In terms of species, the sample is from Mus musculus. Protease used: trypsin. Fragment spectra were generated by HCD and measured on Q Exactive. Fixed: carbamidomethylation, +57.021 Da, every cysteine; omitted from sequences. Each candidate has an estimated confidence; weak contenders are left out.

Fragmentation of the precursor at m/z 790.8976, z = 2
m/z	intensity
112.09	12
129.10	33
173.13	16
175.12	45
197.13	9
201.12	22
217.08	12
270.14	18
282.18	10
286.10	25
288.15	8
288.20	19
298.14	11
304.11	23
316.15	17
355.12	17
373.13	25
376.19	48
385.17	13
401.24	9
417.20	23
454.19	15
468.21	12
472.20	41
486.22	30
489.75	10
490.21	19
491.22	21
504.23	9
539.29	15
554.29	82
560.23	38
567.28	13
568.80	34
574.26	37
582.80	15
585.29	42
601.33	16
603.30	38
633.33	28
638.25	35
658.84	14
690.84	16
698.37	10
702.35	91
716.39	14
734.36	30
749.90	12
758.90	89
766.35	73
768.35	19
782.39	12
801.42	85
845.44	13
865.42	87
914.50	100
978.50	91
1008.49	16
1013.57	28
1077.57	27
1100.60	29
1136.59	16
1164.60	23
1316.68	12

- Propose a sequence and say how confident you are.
  1. ISDTSVIVKM(ox)DNSR [high]

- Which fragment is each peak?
  112.09 imm R-NH3, 173.13 a2+, 175.12 y1+, 201.12 b2+, 217.08 internal-DT, 286.10 internal-SDT-H2O, 288.15 a3+, 298.14 b3-H2O+, 304.11 internal-SDT, 316.15 b3+, 376.19 y3+, 401.24 internal-TSVI, 417.20 b4+, 486.22 b5-H2O+, 489.75 y8++, 491.22 y4+, 504.23 b5+, 539.29 y9++, 574.26 y5-CH4SO+, 582.80 y10++, 585.29 b6-H2O+, 601.33 y11-CH4SO++, 603.30 b6+, 633.33 y11++, 638.25 y5+, 658.84 y12-CH4SO++, 690.84 y12++, 698.37 b7-H2O+, 702.35 y6-CH4SO+, 716.39 b7+, 734.36 y13++, 758.90 precursor-CH4SO++, 766.35 y6+, 801.42 y7-CH4SO+, 865.42 y7+, 914.50 y8-CH4SO+, 978.50 y8+, 1013.57 y9-CH4SO+, 1077.57 y9+, 1100.60 y10-CH4SO+, 1164.60 y10+, 1316.68 y12-CH4SO+